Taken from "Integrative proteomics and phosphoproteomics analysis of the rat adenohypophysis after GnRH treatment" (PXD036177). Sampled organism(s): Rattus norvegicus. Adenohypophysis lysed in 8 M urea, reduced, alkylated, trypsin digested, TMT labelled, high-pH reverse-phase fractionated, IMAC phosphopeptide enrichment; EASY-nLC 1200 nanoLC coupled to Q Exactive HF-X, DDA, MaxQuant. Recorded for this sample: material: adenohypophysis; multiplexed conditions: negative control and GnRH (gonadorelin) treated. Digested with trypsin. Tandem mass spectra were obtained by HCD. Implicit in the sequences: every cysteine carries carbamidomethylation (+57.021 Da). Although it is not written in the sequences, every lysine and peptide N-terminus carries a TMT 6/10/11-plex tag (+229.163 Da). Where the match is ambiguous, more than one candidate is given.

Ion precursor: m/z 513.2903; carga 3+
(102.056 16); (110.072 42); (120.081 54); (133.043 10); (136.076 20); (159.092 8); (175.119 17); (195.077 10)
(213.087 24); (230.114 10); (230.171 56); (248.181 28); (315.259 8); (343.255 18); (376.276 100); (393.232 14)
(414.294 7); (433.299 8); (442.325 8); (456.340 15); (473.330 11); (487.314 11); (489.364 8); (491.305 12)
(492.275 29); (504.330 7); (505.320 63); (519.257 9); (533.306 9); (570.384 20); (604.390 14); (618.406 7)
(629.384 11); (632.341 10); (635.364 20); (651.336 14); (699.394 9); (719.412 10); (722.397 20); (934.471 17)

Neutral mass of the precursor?
1536.849 Da [(m/z − 1.00728) × 3].

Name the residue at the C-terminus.
Lysine [K].

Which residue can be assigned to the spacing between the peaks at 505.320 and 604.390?
Observed difference: 99.070. Matching residue: valine (V). Residue mass: 99.068.

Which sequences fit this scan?
YIESPDVEK
Match confidence: confident

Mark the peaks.
imm E 102.056, imm Y 136.076, whole tag 230.171, y1 376.276, b1 393.232, y2-H2O 487.314, y2 505.320, y3 604.390, b3 635.364, y4 719.412, b4 722.397, b6 934.471

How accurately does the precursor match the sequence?
The m/z should be 513.2886 in theory, so the error is +3.2 ppm.

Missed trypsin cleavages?
No.

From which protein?
Transcription initiation factor TFIID subunit 7 (Taf7, A0A8I6ABH9), residues 156 to 164.